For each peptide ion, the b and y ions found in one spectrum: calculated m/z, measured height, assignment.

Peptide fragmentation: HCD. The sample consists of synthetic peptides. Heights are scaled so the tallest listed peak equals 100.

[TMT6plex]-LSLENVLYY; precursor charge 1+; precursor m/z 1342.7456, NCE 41
(343.254) 65 (b1)
(430.286) 100 (b2)
(543.370) 42 (b3)
(672.413) 91 (b4)
(786.456) 91 (b5)
(885.524) 10 (b6)

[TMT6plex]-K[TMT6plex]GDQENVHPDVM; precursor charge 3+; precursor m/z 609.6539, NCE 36
(150.058) 4 (y1)
(249.127) 9 (y2)
(294.218) 1 (b1²⁺)
(364.154) 1 (y3)
(380.242) 25 (b3²⁺)
(444.271) 3 (b4²⁺)
(461.206) 17 (y4)
(508.792) 14 (b5²⁺)
(565.814) 100 (b6²⁺)
(598.265) 1 (y5)
(615.348) 73 (b7²⁺)
(683.878) 17 (b8²⁺)
(759.477) 2 (b3)
(1130.621) 4 (b6)
(1229.689) 4 (b7)

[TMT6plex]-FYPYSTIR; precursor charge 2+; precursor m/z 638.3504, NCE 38
(175.119) 100 (y1)
(288.203) 13 (y2)
(368.703) 2 (y6²⁺)
(377.239) 87 (b1)
(389.251) 6 (y3)
(476.283) 7 (y4)
(540.302) 98 (b2)
(637.355) 5 (b3)
(639.346) 80 (y5)
(736.399) 39 (y6)
(800.418) 16 (b4)
(887.450) 14 (b5)
(899.462) 23 (y7)
(988.498) 11 (b6)

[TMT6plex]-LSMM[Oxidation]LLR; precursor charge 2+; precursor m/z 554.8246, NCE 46
(175.119) 100 (y1)
(288.203) 6 (y2)
(343.254) 21 (b1)
(401.287) 5 (y3)
(430.286) 31 (b2)
(561.327) 35 (b3)
(708.362) 6 (b4)

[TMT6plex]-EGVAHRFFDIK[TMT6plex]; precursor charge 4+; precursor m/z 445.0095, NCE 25
(245.184) 4 (y2²⁺)
(293.838) 4 (b6³⁺)
(342.861) 4 (b7³⁺)
(359.213) 2 (b1)
(362.203) 2 (b5²⁺)
(376.276) 74 (y1)
(391.884) 6 (b8³⁺)
(397.899) 13 (y7³⁺)
(416.234) 21 (b2)
(421.578) 11 (y8³⁺)
(430.226) 100 (b9³⁺)
(440.254) 4 (b6²⁺)
(467.921) 4 (b10³⁺)
(489.360) 17 (y2)
(513.788) 2 (b7²⁺)
(515.303) 19 (b3)
(527.816) 8 (y6²⁺)
(586.340) 6 (b4)
(596.345) 21 (y7²⁺)
(604.387) 6 (y3)
(631.864) 15 (y8²⁺)
(644.835) 42 (b9²⁺)

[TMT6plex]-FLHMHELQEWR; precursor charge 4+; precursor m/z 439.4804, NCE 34
(175.119) 32 (y1)
(299.165) 5 (b5³⁺)
(314.194) 19 (b3²⁺)
(342.179) 10 (b6³⁺)
(361.198) 67 (y2)
(377.239) 27 (b1)
(379.715) 5 (b4²⁺)
(379.874) 5 (b7³⁺)
(430.717) 9 (y6²⁺)
(448.244) 62 (b5²⁺)
(490.241) 42 (y3)
(490.323) 35 (b2)
(512.765) 100 (b6²⁺)
(569.307) 22 (b7²⁺)
(618.299) 30 (y4)
(627.382) 37 (b3)
(633.337) 3 (b8²⁺)
(731.383) 6 (y5)
(758.422) 42 (b4)
(860.426) 3 (y6)

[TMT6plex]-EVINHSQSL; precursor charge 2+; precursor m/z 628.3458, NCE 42
(110.071) 66 (immonium H)
(132.102) 4 (y1)
(219.134) 4 (y2)
(347.193) 1 (y3)
(359.213) 22 (b1)
(411.737) 21 (b5²⁺)
(455.253) 15 (b6²⁺)
(458.281) 37 (b2)
(519.282) 2 (b7²⁺)
(562.799) 2 (b8²⁺)
(571.365) 39 (b3)
(685.408) 100 (b4)
(822.467) 5 (b5)
(909.499) 2 (b6)

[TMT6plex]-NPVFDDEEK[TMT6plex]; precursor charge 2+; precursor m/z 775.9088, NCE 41
(344.213) 100 (b1)
(376.276) 36 (y1)
(441.266) 26 (b2)
(505.318) 20 (y2)
(540.334) 19 (b3)
(634.361) 24 (y3)
(687.403) 4 (b4)
(749.388) 18 (y4)
(802.430) 7 (b5)
(864.415) 10 (y5)
(917.457) 7 (b6)
(1011.483) 14 (y6)
(1046.499) 2 (b7)
(1110.552) 3 (y7)
(1207.604) 11 (y8)

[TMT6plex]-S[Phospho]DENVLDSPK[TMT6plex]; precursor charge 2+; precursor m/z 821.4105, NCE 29
(376.276) 31 (y1)
(397.169) 14 (b1)
(473.328) 44 (y2)
(512.195) 16 (b2)
(560.361) 100 (y3)
(641.238) 9 (b3)
(675.387) 16 (y4)
(755.281) 10 (b4)
(788.472) 26 (y5)
(854.349) 12 (b5)
(887.540) 8 (y6)
(967.434) 9 (b6)
(1001.583) 7 (y7)
(1082.460) 30 (b7)
(1130.625) 9 (y8)
(1169.492) 3 (b8)
(1245.652) 6 (y9)

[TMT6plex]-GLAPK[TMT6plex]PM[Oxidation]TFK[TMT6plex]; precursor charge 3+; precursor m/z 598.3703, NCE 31
(287.192) 11 (b1)
(376.276) 14 (y1)
(400.276) 24 (b2)
(434.744) 9 (y5²⁺)
(463.315) 100 (b5²⁺)
(471.313) 44 (b3)
(511.842) 1 (b6²⁺)
(523.344) 26 (y2)
(568.366) 7 (b4)
(585.359) 8 (b7²⁺)
(613.373) 1 (y6²⁺)
(624.392) 14 (y3)
(635.883) 3 (b8²⁺)
(661.899) 31 (y7²⁺)
(697.418) 13 (y8²⁺)
(709.418) 8 (b9²⁺)
(753.960) 3 (y9²⁺)
(868.480) 24 (y5)
(925.624) 6 (b5)

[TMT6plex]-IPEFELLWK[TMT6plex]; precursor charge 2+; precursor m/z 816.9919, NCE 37
(343.254) 100 (b1)
(376.276) 38 (y1)
(440.307) 2 (b2)
(562.355) 58 (y2)
(569.350) 9 (b3)
(645.868) 2 (y8²⁺)
(675.439) 30 (y3)
(716.418) 4 (b4)
(788.523) 18 (y4)
(845.461) 14 (b5)
(917.566) 8 (y5)
(958.545) 13 (b6)
(1064.634) 12 (y6)
(1071.629) 12 (b7)
(1193.677) 4 (y7)
(1257.708) 2 (b8)
(1290.729) 69 (y8)

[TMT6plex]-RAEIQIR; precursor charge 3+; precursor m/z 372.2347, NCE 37
(175.119) 100 (y1)
(193.639) 35 (b1²⁺)
(229.158) 5 (b2²⁺)
(288.203) 41 (y2)
(293.679) 98 (b3²⁺)
(350.221) 25 (b4²⁺)
(386.271) 5 (b1)
(414.250) 88 (b5²⁺)
(416.262) 91 (y3)
(470.793) 13 (b6²⁺)
(529.346) 43 (y4)
(586.351) 17 (b3)
(658.388) 19 (y5)
(699.435) 10 (b4)
(729.425) 24 (y6)
(827.494) 7 (b5)

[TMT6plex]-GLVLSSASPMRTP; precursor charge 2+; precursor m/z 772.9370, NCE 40
(116.071) 20 (y1)
(217.118) 13 (y2)
(287.192) 64 (b1)
(373.219) 11 (y3)
(400.276) 100 (b2)
(499.344) 86 (b3)
(601.313) 14 (y5)
(612.428) 43 (b4)
(664.882) 20 (b11²⁺)
(688.345) 8 (y6)
(699.460) 26 (b5)
(715.405) 9 (b12²⁺)
(786.492) 20 (b6)
(846.414) 11 (y8)
(857.529) 29 (b7)
(933.446) 22 (y9)
(944.561) 47 (b8)
(1046.530) 18 (y10)
(1145.598) 13 (y11)
(1172.655) 7 (b10)
(1258.682) 4 (y12)

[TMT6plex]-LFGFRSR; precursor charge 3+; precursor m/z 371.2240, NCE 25
(175.119) 29 (y1)
(209.630) 3 (y3²⁺)
(262.151) 43 (y2)
(283.164) 6 (y4²⁺)
(311.675) 7 (y5²⁺)
(343.254) 100 (b1)
(385.209) 40 (y6²⁺)
(418.252) 2 (y3)
(425.760) 21 (b5²⁺)
(469.276) 17 (b6²⁺)
(490.323) 37 (b2)
(547.344) 89 (b3)
(622.342) 4 (y5)
(694.413) 8 (b4)
(769.410) 7 (y6)